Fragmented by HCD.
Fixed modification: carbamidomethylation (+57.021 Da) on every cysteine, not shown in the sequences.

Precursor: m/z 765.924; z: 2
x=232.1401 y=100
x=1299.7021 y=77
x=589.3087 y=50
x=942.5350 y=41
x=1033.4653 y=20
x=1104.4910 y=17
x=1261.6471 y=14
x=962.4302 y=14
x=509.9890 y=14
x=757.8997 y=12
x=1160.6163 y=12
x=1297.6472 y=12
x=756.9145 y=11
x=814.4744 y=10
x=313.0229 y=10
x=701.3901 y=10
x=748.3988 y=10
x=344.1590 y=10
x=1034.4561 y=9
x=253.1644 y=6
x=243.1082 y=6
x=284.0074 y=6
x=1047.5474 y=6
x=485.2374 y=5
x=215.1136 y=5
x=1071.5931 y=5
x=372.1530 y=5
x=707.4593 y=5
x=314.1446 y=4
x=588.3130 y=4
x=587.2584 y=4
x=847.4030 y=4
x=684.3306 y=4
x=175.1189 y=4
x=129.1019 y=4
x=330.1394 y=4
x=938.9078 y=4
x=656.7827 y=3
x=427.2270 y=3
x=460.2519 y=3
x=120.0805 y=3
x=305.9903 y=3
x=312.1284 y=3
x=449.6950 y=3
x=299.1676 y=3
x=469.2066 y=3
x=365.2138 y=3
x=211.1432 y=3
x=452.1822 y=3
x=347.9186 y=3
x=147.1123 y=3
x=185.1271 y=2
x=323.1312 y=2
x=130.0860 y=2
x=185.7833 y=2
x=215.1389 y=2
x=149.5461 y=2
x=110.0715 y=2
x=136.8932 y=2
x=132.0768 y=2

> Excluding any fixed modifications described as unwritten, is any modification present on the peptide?
Negative.

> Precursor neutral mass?
1529.833 Da, from (m/z − 1.00728) × 2.

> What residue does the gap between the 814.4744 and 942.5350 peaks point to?
The step is 128.0606; glutamine (Q) has residue mass 128.0586 and matches it.

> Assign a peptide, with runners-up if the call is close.
* LRFGDQLLQIDGR [almost certain]

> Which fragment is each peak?
y1 (175.1189), y2 (232.1401), y4 (460.2519), y5 (588.3130), y6 (701.3901), y7 (814.4744), y8 (942.5350), y11 (1261.6471), b5 (589.3087), b9 (1071.5931), b11 (1299.7021), y2-NH3 (215.1136), y3-NH3 (330.1394), b2-NH3 (253.1644), prec-H2O^2 (756.9145), imm F (120.0805)

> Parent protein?
Syntenin-2 (SDCBP2, Q9H190), residues 146 to 158.

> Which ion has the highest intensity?
m/z 232.1401 represents y2, namely the last 2 residues (GR), charge 1+.

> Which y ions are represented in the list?
y1, y2, y4, y5, y6, y7, y8 and y11.

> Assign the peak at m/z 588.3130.
Identity of m/z 588.3130: y5 - the last 5 residues (QIDGR), charge 1+.